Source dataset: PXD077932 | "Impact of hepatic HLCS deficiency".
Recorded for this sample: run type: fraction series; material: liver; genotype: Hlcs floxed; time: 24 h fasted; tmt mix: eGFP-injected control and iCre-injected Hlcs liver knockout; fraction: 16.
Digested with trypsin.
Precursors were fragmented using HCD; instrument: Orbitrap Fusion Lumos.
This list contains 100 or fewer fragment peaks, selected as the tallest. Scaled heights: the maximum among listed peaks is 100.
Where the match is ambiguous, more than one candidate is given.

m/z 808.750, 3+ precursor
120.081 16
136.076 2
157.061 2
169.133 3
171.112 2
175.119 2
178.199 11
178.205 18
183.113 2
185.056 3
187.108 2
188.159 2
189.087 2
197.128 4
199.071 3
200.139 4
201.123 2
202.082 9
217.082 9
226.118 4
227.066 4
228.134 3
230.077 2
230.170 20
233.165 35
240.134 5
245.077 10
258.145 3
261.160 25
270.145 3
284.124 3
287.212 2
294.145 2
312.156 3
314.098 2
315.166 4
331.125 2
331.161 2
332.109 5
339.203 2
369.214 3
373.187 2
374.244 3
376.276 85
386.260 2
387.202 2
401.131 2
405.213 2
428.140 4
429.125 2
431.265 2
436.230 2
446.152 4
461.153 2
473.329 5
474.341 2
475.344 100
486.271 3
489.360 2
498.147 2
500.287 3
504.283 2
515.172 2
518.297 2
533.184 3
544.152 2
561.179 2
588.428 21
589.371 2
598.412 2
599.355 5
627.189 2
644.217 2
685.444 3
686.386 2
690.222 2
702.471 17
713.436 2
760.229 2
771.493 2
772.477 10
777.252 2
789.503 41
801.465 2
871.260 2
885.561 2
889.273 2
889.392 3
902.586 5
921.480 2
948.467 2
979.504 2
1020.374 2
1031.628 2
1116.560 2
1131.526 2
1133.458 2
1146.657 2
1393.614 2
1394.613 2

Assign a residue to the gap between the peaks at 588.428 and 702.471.
Spacing 114.043 -> asparagine (N), residue mass 114.043.

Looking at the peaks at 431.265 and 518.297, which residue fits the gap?
Gap: 87.032 | Match: serine (S) | Residue mass: 87.032

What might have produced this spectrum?
FIIGSVSEDNSEDEISNLVK(+229.16)
P(correct): 0.99

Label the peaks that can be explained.
120.08 immonium F; 171.11 int(IG); 183.11 int(IS-18); 187.11 int(SV); 189.09 int(SE-28); 199.07 int(SE-18); 200.14 int(NL-28); 201.12 int(IS); 202.08 int(NS); 217.08 int(SE); 227.07 int(ED-18); 228.13 int(NL); 230.08 int(DN); 230.17 whole tag; 233.17 a2; 240.13 int(IGS-18); 245.08 int(ED); 258.15 int(IGS); 261.16 b2; 314.10 int(SED-18); 315.17 int(ISN); 331.13 int(NSE); 331.16 int(GSVS); 332.11 int(SED); 374.24 b3; 376.28 y1; 431.27 b4; 446.15 int(SEDN); 461.15 int(SEDE); 475.34 y2; 500.29 b5-18; 518.30 b5; 588.43 y3; 599.36 b6-18; 685.44 y4-17; 686.39 b7-18; 702.47 y4; 771.49 y5-18; 772.48 y5-17; 789.50 y5; 885.56 y6-17; 902.59 y6; 948.47 b9; 1031.63 y7; 1131.53 b11-18; 1146.66 y8; 1393.61 b13; 1394.61 b13+i

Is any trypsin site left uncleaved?
Missed cleavages: none.

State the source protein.
Acetyl-CoA carboxylase 1 (Acaca, Q5SWU9), residues 19 to 38.

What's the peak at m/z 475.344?
What appears at m/z 475.344 is y2, namely the last 2 residues (VK), charge 1+.